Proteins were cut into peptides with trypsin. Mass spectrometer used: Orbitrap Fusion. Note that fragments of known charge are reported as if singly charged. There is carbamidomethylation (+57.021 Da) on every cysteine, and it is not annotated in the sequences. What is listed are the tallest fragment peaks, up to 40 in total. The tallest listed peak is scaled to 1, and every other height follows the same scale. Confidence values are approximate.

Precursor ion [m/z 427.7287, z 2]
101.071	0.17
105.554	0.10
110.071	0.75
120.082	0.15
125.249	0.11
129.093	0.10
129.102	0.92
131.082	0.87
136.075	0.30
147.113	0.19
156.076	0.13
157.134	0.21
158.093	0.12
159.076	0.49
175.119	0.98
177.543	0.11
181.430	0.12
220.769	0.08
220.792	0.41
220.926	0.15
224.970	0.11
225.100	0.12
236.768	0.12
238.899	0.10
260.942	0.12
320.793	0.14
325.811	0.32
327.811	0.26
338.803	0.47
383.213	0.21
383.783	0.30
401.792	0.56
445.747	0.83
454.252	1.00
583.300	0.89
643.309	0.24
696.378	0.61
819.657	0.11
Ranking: {"SALEAAHR": 0.98}
Formula: C35H59N13O12 | Share of listed intensity explained: 46% | Cleavages seen: 5 of 7 | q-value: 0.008
Ion assignments: 110.071 is imm. H; 131.082 is a2; 158.093 is y1-NH3; 159.076 is b2; 175.119 is y1; 383.213 is y3; 454.252 is y4; 583.300 is y5; 696.378 is y6